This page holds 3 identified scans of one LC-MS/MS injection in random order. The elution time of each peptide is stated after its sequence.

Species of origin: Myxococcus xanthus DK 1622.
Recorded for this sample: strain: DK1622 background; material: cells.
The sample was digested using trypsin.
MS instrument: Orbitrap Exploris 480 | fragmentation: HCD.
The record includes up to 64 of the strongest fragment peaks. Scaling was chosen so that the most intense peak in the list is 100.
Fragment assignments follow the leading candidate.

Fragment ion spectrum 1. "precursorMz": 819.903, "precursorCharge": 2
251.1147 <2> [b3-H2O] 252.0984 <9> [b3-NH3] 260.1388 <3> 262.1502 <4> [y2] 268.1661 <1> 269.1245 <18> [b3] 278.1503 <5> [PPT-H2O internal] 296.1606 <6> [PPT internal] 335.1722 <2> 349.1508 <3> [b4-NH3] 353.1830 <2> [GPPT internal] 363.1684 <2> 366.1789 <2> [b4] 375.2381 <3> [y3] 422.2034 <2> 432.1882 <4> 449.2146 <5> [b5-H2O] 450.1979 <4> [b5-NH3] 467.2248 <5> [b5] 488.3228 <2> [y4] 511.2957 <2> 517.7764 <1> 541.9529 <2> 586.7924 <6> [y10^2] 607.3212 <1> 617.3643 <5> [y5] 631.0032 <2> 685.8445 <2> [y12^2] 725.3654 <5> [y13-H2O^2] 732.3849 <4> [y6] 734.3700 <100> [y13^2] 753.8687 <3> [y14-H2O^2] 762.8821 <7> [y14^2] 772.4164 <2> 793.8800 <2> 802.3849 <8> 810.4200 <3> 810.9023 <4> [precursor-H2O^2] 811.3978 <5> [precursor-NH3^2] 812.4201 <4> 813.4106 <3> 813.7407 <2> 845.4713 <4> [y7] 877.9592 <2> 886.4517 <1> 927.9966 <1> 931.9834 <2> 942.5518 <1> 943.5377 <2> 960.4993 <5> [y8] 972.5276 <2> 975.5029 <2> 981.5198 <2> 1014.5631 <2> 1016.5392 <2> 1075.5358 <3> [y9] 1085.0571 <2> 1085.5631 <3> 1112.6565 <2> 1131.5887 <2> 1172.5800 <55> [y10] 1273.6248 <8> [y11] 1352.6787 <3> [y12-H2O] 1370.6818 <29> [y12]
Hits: {"NGPPTPDDLDELLSR": "high, 99%"}
RT: 31.3 min

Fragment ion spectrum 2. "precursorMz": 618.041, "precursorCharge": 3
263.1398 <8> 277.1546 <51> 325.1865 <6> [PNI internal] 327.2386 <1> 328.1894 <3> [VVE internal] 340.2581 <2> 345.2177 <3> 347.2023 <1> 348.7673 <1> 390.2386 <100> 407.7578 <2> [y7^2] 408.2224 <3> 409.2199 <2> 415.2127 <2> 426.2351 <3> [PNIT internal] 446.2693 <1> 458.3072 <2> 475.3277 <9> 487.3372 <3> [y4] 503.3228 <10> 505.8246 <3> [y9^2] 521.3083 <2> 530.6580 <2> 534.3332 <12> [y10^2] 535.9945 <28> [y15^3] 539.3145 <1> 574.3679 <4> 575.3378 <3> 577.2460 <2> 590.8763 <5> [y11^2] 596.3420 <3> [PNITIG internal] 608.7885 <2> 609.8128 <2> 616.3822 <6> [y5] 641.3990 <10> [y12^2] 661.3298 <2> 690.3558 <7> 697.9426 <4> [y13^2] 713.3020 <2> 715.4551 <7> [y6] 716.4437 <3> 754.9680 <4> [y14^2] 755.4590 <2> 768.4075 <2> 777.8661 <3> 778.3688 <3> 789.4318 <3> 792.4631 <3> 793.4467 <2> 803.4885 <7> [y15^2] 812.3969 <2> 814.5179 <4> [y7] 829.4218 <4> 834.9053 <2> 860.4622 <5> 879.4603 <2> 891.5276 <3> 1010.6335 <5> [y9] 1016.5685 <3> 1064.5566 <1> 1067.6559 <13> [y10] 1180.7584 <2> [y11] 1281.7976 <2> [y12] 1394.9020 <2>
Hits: {"FVPNITIGPVVVEAIKR": "high, 99%"}
RT: 34.7 min

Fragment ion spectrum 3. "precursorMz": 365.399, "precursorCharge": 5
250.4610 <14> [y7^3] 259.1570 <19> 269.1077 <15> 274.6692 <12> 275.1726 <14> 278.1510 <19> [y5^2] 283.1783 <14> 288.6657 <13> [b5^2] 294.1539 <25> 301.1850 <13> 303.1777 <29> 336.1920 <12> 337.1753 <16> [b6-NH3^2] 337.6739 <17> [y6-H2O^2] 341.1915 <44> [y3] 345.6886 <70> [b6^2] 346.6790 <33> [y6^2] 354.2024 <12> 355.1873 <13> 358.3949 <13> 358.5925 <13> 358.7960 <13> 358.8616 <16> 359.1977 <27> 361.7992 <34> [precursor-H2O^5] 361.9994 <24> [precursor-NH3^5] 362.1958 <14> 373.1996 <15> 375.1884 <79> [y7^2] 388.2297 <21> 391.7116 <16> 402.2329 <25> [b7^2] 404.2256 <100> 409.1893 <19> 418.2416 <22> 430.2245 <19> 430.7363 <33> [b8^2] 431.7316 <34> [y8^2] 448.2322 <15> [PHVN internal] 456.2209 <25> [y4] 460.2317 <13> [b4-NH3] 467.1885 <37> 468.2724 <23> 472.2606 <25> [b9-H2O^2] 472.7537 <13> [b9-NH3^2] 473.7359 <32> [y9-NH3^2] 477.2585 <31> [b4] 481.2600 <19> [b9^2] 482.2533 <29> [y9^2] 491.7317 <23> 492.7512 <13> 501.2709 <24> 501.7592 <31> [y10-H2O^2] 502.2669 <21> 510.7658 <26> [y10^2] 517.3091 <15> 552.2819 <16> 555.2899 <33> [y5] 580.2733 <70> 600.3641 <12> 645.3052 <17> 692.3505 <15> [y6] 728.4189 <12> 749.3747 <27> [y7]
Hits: {"NKPHVNIGTIGHVDHGK": "high, 99%"}
Probably co-isolated: HAEELITAGR (3+, m/z 366.20): 303.1777 is y3; 404.2256 is y4; 467.1885 is b4; 517.3091 is y5; 580.2733 is b5
RT: 13.7 min